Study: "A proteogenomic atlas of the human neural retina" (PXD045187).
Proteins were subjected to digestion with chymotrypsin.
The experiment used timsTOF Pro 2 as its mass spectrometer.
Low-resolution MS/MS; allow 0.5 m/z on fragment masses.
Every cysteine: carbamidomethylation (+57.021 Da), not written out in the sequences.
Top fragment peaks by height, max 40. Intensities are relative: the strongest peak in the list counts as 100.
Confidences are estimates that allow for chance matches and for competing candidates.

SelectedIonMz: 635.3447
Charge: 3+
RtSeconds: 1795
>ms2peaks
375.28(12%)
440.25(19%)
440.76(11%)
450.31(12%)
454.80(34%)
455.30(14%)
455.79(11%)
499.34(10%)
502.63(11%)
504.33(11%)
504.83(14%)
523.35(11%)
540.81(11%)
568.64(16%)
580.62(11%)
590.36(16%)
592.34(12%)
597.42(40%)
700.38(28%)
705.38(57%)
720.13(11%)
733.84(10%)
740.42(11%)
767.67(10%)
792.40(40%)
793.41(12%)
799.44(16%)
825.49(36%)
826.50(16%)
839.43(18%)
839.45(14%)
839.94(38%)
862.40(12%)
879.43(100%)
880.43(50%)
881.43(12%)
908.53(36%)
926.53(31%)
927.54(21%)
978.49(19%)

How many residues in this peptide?
Residue count: 17.

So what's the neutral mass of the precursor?
1903.012 Da, calculated as (m/z − 1.00728) × 3.

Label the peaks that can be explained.
y5	590.36
y6	705.38
y7	792.40
y8	879.43
y8 2+	440.25
y9	978.49
y15 2+	839.43
b5	597.42
b7	825.49
b8	926.53
y8-NH3	862.40
b4-H2O	450.31
b8-H2O	908.53
b8-H2O 2+	454.80
b9-H2O 2+	504.33
y7 isotope	793.41
b7 isotope	826.50
y8 isotope	880.43
b8 isotope	927.54

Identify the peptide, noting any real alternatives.
  LLLKEPMTVSSDQMAKL 0.99